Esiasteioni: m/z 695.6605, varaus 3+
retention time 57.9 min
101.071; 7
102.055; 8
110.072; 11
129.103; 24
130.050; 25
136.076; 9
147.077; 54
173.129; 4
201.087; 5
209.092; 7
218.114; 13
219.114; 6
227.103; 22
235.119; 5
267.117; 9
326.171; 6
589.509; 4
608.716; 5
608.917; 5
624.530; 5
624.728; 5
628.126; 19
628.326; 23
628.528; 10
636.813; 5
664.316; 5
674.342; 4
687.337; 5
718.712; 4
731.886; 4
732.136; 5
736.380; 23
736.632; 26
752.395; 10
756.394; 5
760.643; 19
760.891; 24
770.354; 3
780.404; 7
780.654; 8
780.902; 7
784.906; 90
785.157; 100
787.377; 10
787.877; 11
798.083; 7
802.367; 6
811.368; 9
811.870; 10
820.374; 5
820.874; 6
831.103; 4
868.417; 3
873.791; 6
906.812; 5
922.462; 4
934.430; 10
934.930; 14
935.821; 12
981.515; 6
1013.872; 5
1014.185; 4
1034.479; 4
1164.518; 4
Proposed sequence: YMPNHAMTPHISGTTIDAQ
Match probability: 60%
Other candidates: none
Peaks accounted for: 101.071 is imm. Q, 110.072 is imm. H, 130.050 is y1-NH3, 136.076 is imm. Y, 147.077 is y1, 201.087 is y2-NH3, 218.114 is y2, 267.117 is a2, 687.337 is y7-H2O, 811.368 is b15-H2O++, 811.870 is b15-NH3++, 820.374 is b15++, 820.874 is b15++ isotope, 868.417 is b16-NH3++, 934.430 is b17++, 934.930 is b17++ isotope

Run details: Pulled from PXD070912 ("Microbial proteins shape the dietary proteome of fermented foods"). Experimental condition: material: tempeh; extract: SDS lysate, S-Trap tryptic peptides. Digestion: trypsin. Instrument: Orbitrap Exploris 480 (fragmentation by HCD).